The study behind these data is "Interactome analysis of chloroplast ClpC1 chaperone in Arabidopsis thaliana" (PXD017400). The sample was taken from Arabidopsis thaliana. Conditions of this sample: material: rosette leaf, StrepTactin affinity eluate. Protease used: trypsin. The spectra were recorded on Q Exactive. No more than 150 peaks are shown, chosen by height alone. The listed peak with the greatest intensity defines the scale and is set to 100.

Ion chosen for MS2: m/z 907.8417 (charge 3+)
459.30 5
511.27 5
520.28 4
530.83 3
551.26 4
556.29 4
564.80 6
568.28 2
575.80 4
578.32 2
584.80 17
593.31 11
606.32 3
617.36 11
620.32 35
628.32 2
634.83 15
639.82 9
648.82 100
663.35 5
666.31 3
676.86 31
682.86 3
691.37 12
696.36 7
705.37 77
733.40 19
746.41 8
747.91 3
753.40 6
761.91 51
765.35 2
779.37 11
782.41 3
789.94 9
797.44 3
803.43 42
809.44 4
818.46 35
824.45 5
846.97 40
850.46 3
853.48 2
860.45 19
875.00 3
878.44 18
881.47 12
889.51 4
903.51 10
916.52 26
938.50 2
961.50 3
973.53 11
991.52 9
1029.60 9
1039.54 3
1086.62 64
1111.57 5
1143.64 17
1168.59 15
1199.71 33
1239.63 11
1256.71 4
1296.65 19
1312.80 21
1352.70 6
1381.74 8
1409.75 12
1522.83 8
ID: RLGH(cam)NFVGTEQILLGLIGEGTGIAAK
Assignment confidence: unlikely, 35%
Lower-ranked matches: (cam)-RLGHNFVGTEQILLGLIGEGTGIAAK [unlikely, 10%]
Too few site-determining ions to place the modification firmly.
Observed mass: 2720.503 Da
Matched peaks (first sequence): y5 at 459.30, b9-H2O++ at 511.27, b9++ at 520.28, b10-H2O++ at 575.80, b10++ at 584.80, y7 at 617.36, b11-H2O++ at 639.82, b11++ at 648.82, b12-H2O++ at 696.36, b12++ at 705.37, y8 at 746.41, b13-NH3++ at 753.40, b13++ at 761.91, b6 at 782.41, y9 at 803.43, b14++ at 818.46, b15++ at 846.97, a7 at 853.48, b7 at 881.47, b16++ at 903.51, y10 at 916.52, b8 at 938.50, y11 at 1029.60, b9 at 1039.54, y12 at 1086.62, b10 at 1168.59, y13 at 1199.71, b11 at 1296.65, y14 at 1312.80, a12 at 1381.74, b12 at 1409.75, b13 at 1522.83